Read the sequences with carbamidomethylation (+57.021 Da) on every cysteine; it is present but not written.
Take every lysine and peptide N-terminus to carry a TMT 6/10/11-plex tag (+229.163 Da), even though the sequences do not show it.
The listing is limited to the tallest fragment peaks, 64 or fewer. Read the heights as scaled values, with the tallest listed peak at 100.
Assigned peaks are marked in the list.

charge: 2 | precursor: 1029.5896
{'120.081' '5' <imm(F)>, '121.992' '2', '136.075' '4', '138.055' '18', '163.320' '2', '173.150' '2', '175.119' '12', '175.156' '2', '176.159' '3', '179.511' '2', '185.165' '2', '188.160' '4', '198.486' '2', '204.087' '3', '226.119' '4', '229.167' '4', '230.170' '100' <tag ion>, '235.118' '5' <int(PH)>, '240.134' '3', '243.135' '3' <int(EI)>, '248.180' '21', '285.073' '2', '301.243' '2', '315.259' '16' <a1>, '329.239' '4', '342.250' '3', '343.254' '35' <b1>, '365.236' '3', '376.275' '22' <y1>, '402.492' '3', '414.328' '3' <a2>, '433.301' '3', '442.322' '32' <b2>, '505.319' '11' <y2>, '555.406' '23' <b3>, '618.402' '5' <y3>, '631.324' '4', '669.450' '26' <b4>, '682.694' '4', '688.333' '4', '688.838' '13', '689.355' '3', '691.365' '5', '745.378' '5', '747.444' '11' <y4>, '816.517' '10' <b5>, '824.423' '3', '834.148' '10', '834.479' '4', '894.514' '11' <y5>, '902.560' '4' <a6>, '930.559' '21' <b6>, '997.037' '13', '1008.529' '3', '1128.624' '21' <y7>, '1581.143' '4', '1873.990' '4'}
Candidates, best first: {"IVLNFNPHFEIEK": "99%"}
Mods: only the fixed ones
Formula: C92[13C]8H154N20[15N]2O24
Intensity explained: 66%
Backbone bonds with an ion: 11 of 12
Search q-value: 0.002
Organism: Homo sapiens

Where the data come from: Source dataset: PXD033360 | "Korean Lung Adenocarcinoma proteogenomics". The sample was obtained from Homo sapiens. Digestion protease: trypsin. Instrument and fragmentation method: Q Exactive, HCD.